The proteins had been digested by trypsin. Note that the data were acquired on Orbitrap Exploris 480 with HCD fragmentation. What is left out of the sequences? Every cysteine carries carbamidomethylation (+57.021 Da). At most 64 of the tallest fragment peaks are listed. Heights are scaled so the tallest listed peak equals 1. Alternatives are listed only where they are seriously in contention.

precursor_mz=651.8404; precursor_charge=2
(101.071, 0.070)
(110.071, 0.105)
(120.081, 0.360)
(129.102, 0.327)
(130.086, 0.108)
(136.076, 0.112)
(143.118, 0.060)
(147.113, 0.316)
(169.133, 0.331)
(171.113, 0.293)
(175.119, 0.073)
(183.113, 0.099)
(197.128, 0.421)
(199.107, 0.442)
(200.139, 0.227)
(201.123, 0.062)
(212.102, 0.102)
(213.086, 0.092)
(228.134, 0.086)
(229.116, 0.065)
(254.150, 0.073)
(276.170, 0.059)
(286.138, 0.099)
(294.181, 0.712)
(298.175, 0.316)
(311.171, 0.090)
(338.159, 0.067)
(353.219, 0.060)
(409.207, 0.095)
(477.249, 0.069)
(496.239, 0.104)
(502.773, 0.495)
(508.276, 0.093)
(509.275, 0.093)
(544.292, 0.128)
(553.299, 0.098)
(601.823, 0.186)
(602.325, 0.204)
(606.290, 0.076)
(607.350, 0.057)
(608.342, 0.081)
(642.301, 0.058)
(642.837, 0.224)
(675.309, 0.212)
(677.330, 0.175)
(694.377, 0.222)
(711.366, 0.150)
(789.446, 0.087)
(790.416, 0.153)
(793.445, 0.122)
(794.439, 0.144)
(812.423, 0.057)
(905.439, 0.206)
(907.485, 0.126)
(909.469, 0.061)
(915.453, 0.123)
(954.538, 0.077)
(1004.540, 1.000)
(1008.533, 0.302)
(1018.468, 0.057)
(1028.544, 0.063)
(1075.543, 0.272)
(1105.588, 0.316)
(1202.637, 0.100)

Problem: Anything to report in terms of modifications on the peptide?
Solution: Nope.

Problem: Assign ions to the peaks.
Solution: y1 +K at 147.11, y4 +AMQ at 477.25, y5 +E at 606.29, y6 +A at 677.33, y7 +I at 790.42, y8 +D at 905.44, y10 +GL at 1075.54, b2 +QV at 228.13, y1-H2O at 129.10, y1-NH3 at 130.09, b5-NH3 at 496.24, b6-H2O at 608.34, a1 at 101.07, a2 at 200.14, prec-H2O²⁺ at 642.84

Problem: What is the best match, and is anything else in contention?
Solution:
  QVGLDIAEAMQK, probability 99%
Probably co-isolated: VPTPNVSVVDFK [z=2] - b2 at 197.13, y2 at 294.18, b3 at 298.18, y3 at 409.21, y4 at 508.28, b5 at 509.28, y6 at 694.38, y7 at 793.45, b8 at 794.44, y8 at 907.49, y9 at 1004.54, b10 at 1008.53, y10 at 1105.59, y11 at 1202.64